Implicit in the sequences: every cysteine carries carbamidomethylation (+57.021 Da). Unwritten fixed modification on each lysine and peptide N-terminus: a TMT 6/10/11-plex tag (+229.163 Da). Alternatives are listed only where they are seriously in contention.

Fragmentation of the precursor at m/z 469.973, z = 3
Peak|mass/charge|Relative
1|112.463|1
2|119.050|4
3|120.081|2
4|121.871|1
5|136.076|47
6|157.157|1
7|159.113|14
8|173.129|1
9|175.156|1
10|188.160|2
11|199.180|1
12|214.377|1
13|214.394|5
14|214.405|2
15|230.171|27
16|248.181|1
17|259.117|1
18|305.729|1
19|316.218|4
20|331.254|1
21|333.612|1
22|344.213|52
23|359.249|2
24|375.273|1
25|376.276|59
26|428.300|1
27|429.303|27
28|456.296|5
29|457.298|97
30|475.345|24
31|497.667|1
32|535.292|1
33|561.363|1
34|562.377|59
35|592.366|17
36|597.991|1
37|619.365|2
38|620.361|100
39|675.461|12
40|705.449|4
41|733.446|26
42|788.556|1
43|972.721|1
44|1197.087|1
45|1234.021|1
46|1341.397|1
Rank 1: NLYIISVK (confidence 99%)
Mods: only the fixed ones
Chemical formula: C61[13C]8H116N12[15N]2O16
Matched intensity: 90%
Cleavages seen: 7 of 7
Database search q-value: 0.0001
Protein match: Large ribosomal subunit protein uL14 (Rpl23, P62830)
Precursor neutral mass: 1406.897 Da
Residues the ladder does not order: none
Labelled peaks:
m/z 136.076: Imm-Y
m/z 230.171: whole tag
m/z 316.218: a1
m/z 344.213: b1
m/z 359.249: y1-NH3
m/z 376.276: y1
m/z 429.303: a2
m/z 457.298: b2
m/z 475.345: y2
m/z 562.377: y3
m/z 592.366: a3
m/z 620.361: b3
m/z 675.461: y4
m/z 705.449: a4
m/z 733.446: b4

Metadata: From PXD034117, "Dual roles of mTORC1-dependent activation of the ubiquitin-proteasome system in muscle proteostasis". Species of origin: Mus musculus. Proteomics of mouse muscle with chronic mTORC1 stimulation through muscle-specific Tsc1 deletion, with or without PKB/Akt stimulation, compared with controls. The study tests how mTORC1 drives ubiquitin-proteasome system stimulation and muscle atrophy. Experimental condition: material: skeletal muscle. The protease here was trypsin. Mass spectrometer: Q Exactive HF.